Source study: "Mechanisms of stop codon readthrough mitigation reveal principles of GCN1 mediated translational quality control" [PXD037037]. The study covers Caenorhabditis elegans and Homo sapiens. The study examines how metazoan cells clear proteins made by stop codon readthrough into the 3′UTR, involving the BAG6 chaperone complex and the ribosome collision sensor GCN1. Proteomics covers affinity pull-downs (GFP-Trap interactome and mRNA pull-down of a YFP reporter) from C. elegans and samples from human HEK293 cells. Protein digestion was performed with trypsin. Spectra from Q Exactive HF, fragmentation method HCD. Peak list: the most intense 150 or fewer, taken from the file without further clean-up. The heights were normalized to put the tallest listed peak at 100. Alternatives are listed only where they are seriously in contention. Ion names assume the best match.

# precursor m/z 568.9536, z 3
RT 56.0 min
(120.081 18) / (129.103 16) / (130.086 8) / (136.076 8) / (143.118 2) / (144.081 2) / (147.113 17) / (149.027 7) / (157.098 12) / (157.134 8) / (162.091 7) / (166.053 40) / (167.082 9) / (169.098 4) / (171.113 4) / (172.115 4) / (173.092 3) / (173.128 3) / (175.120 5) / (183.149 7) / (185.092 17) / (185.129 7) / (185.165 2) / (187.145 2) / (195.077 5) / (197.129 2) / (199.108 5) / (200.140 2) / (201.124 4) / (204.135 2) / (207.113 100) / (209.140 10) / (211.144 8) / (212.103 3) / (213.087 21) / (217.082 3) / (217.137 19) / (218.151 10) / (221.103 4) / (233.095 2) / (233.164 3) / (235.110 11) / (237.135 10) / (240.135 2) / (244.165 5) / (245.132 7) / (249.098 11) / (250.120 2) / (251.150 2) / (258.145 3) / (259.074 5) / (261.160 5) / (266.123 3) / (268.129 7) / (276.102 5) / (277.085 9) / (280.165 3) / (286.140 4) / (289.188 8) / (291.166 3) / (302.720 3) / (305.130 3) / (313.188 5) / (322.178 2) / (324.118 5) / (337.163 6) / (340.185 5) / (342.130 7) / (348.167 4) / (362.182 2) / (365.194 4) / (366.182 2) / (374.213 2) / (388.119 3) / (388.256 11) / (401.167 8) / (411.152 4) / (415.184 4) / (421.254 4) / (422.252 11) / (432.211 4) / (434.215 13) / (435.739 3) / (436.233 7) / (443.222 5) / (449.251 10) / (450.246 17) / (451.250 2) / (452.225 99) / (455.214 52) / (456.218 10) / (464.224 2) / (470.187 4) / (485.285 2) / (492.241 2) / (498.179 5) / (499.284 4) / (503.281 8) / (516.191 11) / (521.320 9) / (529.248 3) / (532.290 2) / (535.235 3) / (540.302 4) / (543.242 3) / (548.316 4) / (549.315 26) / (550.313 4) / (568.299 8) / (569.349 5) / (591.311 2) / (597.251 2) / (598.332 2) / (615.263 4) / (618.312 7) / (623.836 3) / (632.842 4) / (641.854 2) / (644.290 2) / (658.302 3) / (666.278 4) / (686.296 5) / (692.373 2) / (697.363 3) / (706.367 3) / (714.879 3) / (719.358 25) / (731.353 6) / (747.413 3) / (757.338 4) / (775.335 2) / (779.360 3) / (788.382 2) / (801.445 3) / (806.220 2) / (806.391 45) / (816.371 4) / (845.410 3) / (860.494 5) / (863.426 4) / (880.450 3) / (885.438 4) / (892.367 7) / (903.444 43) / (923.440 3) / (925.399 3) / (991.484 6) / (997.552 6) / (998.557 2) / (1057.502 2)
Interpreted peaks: 166.053 -> y1 +M[Oxidation] | 185.129 -> b2 +IA | 313.188 -> b3 +Q | 450.246 -> b4 +H | 549.315 -> b5 +V | 747.413 -> b7 +PT | 374.213 -> b7²⁺ | 860.494 -> b8 +L | 997.552 -> b9 +H | 499.284 -> b9²⁺ | 598.332 -> b11²⁺ +PT | 641.854 -> b12²⁺ +S | 706.367 -> b13²⁺ +E | 276.102 -> y2-H2O | 277.085 -> y2-NH3 | 644.290 -> y6-CH4SO | 532.290 -> b5-NH3 | 632.842 -> b12-H2O²⁺ | 697.363 -> b13-H2O²⁺ | 157.134 -> a2 | 422.252 -> a4 | 521.320 -> a5 | 451.250 -> b4 iso1 | 998.557 -> b9 iso1
Candidate sequences:
1. IAQHVPTLHPTSEQM[Oxidation] (prob. 0.85)
2. other (prob. 0.15)
Bond coverage: 11 of 14; Source protein: Small COPII coat GTPase SAR1 (sar-1, Q23445); Location: 46-60; Peptide ends: one end was not made by the enzyme; Order taken from the database: I1-A2, P6-T7, P10-T11